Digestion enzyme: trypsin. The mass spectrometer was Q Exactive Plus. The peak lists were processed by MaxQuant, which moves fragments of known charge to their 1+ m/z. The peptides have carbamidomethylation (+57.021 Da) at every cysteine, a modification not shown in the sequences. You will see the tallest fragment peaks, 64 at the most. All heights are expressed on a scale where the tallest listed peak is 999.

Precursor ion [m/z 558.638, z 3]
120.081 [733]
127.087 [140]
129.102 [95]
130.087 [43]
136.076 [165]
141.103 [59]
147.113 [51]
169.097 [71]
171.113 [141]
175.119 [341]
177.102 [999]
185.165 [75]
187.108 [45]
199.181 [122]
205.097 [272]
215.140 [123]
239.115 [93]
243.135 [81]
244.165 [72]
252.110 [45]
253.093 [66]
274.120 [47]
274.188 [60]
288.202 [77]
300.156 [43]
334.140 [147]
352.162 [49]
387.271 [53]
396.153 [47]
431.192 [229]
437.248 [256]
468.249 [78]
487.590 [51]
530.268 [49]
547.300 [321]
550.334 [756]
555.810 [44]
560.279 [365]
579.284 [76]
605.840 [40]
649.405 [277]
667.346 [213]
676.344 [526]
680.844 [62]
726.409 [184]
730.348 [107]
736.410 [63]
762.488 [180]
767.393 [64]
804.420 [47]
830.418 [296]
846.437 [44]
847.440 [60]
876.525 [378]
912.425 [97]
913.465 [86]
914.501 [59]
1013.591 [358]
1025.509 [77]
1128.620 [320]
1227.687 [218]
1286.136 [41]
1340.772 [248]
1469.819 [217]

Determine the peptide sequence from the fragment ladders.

At charge 3+, a precursor m/z of 558.638 gives a neutral mass of 1672.892 Da.

The y series goes from the C-terminus, and its starting value is water plus a proton (19.018):
y1 175.119: +156.101 = R
y2 274.188: +99.069 = V
y3 437.248: +163.060 = Y
y4 550.334: +113.086 = L/I
y5 649.405: +99.071 = V
y6 762.488: +113.083 = L/I
y7 876.525: +114.037 = N
y8 1013.591: +137.066 = H
y9 1128.620: +115.029 = D
y10 1227.687: +99.067 = V
y11 1340.772: +113.085 = L/I
y12 1469.819: +129.047 = E
Last y -> MH+ (whole peptide): 204.08 = a gap that may be F + G (this step gives no order)

In the b series, reading runs from the N-terminus and begins at a proton (1.007):
b2 205.097: +204.090 = a gap that may be F + G (this step gives no order)
b3 334.140: +129.043 = E
b ion 912.425: +578.285 = a gap (residues unknown)
b ion 1025.509: +113.084 = L/I

These singly charged ions give only part of the sequence: [204.090 Da]ELVDHNLVLYVR. I and L are not distinguished.

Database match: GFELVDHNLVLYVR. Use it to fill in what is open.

Gap 204.090 -> GF (204.090)
Whole peptide: calculated 1672.894 Da, measured 1672.892.

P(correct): 99%
Ions assigned:
  120.08 immonium F
  136.08 immonium Y
  175.12 y(1)
  177.10 a(2)
  205.10 b(2)
  215.14 int. EL-CO
  243.14 int. EL
  252.11 int. HN
  253.09 int. DH
  274.19 y(2)
  334.14 b(3)
  352.16 int. VDH
  437.25 y(3)
  550.33 y(4)
  555.81 y(9)-H2O²⁺
  605.84 y(10)-NH3²⁺
  649.41 y(5)
  726.41 y(12)-H2O²⁺
  762.49 y(6)
  876.53 y(7)
  912.43 b(8)
  1013.59 y(8)
  1025.51 b(9)
  1128.62 y(9)
  1227.69 y(10)
  1340.77 y(11)
  1469.82 y(12)